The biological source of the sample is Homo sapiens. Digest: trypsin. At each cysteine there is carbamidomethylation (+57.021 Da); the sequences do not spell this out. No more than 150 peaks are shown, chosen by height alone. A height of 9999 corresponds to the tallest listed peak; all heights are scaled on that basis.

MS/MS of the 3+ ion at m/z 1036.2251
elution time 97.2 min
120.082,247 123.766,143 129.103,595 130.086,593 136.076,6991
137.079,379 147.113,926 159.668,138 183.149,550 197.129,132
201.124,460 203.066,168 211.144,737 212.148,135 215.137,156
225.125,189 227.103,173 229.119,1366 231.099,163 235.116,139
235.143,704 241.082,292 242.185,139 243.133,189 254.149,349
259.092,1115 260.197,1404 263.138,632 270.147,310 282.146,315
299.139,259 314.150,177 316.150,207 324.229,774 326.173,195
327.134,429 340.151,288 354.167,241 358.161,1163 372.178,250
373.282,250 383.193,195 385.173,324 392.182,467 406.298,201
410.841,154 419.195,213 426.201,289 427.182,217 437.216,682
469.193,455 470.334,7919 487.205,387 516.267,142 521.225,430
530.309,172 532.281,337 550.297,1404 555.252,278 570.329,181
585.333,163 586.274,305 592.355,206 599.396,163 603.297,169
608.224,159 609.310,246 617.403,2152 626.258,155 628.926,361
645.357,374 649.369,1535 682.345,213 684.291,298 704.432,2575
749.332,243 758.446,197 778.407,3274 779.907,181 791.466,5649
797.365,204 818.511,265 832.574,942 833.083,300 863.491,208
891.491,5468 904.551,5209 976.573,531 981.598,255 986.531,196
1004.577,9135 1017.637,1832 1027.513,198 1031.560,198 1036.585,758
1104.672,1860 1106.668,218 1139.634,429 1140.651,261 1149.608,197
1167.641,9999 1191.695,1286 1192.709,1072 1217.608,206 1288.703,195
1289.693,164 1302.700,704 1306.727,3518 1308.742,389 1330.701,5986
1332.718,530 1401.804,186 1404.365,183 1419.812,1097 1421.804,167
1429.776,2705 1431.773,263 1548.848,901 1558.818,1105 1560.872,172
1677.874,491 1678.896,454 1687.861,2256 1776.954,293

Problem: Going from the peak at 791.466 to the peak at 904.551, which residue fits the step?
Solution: Gap: 113.085 | Match: leucine or isoleucine (L/I) | Residue mass: 113.084

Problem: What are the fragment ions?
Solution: 120.08 -> Imm-F | 129.10 -> y1-H2O | 130.09 -> y1-NH3 | 136.08 -> Imm-Y | 137.08 -> Imm-Y 13C | 147.11 -> y1 | 183.15 -> internal PL-CO | 201.12 -> internal SL | 203.07 -> internal DS | 211.14 -> internal PL | 212.15 -> internal PL 13C | 215.14 -> internal EL-CO | 225.13 -> internal EL-H2O | 229.12 -> internal DI | 231.10 -> internal EE-CO | 235.14 -> internal YV-CO | 241.08 -> internal EE-H2O | 242.19 -> y2-H2O | 243.13 -> internal EL | 259.09 -> internal EE | 260.20 -> y2 | 263.14 -> internal YV | 282.15 -> b3-H2O | 299.14 -> internal YY-CO | 316.15 -> internal LDS | 324.23 -> internal PLL | 327.13 -> internal YY | 340.15 -> internal VEE-H2O | 354.17 -> internal EEL-H2O | 358.16 -> internal VEE | 372.18 -> internal EEL | 373.28 -> y3 | 392.18 -> internal YVE | 419.20 -> internal SSFP | 426.20 -> internal YYV | 437.22 -> b4 | 470.33 -> y4 | 487.21 -> internal EELD | 521.23 -> internal YVEE | 532.28 -> b5-H2O | 550.30 -> b5 | 617.40 -> y5 | 645.36 -> y12-NH3^2 | 649.37 -> b6 | 704.43 -> y6 | 778.41 -> b7 | 779.91 -> b13^2 | 791.47 -> y7 | 891.49 -> b8 | 904.55 -> y8 | 1004.58 -> b9 | 1017.64 -> y9 | 1104.67 -> y10 | 1167.64 -> b10 | 1191.70 -> y11 | 1288.70 -> y12-H2O | 1306.73 -> y12 | 1330.70 -> b11 | 1401.80 -> y13-H2O | 1419.81 -> y13 | 1429.78 -> b12 | 1548.85 -> y14 | 1558.82 -> b13 | 1677.87 -> y15 | 1687.86 -> b14 | 1776.95 -> y16

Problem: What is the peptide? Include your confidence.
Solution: ADIHLVELLYYVEELDSSLISSFPLLK - very strong, 99%

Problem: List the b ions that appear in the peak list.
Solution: b4, b5, b6, b7, b8, b9, b10, b11, b12, b13 and b14.